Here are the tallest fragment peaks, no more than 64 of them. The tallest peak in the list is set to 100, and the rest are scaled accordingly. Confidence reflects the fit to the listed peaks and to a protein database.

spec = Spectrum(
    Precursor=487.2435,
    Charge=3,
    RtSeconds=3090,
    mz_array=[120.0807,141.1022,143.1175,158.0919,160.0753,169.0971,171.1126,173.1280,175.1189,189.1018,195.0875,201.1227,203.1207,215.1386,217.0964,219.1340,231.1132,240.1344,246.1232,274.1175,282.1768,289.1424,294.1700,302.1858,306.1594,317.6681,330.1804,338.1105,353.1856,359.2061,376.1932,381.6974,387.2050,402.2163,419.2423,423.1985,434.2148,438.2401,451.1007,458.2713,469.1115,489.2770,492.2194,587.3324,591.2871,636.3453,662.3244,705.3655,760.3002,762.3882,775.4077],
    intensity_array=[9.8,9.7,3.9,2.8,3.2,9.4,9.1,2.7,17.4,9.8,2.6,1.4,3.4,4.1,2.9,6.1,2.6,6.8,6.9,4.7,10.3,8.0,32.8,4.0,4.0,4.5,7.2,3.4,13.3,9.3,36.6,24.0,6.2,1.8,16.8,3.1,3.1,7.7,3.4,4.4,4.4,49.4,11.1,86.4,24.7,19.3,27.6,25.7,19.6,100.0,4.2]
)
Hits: {"VEHGS(ph)VALPAIMR": "near certain, 99%"}
Intensity explained: 37%
Cleavages seen: 6 of 12
Protein: Talin-1 (TLN1, Q9Y490)
Protein positions: 442-454
Taxon: Homo sapiens
Neutral mass: 1458.709 Da
Stretches of unproven order: V1-G4, S5-A7, P9-A10
What each peak is:
158.0919  y1-NH3
175.1189  y1
201.1227  a2
294.1700  y5(2+)
306.1594  y2
338.1105  internal S(ph)VA
402.2163  y3-NH3
419.2423  y3
423.1985  b4
492.2194  b5-H3PO4
587.3324  y5
591.2871  b6-H3PO4
662.3244  b7-H3PO4
760.3002  b7
775.4077  b8-H3PO4

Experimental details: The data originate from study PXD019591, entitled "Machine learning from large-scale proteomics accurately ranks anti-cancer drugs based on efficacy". In terms of species, the sample is from Homo sapiens. For digestion, trypsin was used. Mass spectrometer used: Q Exactive Plus.